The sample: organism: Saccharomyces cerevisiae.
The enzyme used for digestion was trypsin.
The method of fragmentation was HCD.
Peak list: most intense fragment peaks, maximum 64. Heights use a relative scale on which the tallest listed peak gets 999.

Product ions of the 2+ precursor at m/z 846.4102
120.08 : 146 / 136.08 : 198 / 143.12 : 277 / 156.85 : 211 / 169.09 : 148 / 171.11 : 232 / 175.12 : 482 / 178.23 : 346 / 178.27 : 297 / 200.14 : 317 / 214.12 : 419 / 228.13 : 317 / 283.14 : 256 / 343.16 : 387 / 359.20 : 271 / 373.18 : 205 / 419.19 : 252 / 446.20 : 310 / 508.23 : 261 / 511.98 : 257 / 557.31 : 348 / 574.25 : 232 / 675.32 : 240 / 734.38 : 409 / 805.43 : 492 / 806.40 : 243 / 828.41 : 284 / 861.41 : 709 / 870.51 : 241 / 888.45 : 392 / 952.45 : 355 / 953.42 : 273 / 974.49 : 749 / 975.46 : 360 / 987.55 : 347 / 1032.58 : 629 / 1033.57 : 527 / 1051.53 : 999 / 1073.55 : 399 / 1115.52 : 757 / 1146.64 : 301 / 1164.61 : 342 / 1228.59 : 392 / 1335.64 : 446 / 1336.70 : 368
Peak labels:
136.08 imm(Y)
175.12 y1
214.12 b2
283.14 b3-H2O
446.20 b4-H2O
508.23 y4
734.38 y6
805.43 y7
888.45 y8-CH4SO
952.45 y8
1115.52 y9
1228.59 y10
ID: VNSYIYM(+15.99)ALIM(+15.99)ADR (confidence 0.99)
PTMs: oxidation on M7 and oxidation on M11; Chemical formula: C74H118N18O23S2; Calculated mass: 1690.8059 Da; Bond coverage: 8 of 13; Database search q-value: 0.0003; Measured neutral mass: 1690.806 Da